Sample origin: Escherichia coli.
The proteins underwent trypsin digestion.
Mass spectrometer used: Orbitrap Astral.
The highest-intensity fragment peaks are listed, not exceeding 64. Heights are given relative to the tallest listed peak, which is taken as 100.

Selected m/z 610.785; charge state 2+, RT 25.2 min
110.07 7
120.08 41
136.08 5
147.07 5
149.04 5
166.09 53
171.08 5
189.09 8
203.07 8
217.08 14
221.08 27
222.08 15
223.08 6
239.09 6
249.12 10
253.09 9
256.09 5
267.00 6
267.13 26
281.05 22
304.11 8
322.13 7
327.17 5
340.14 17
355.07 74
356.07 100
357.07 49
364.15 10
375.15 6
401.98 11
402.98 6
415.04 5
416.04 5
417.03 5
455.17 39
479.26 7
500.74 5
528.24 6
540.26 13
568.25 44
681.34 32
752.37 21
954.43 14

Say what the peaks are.
166.09 = y1+ +F; 267.13 = y2+ +T; 340.14 = b3+ +AMH; 455.17 = b4+ +D; 568.25 = b5+ +I; 681.34 = b6+ +I; 752.37 = b7+ +A; 954.43 = b9+ +SD; 528.24 = b10++ +T; 249.12 = y2-H2O+; 364.15 = y3-H2O+; 500.74 = y9-H2O++; 322.13 = b3-H2O+; 540.26 = a5+; 189.09 = int(DT-CO); 203.07 = int(SD); 217.08 = int(DT); 253.09 = int(HD); 304.11 = int(SDT); 375.15 = int(ASDT); 479.26 = int(HDII); 110.07 = imm(H); 120.08 = imm(F)

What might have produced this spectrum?
AMHDIIASDTF (confident, 99%)

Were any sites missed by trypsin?
None.

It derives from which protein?
Periplasmic chaperone Spy (spy, Q8XDZ4), residues 86 to 96.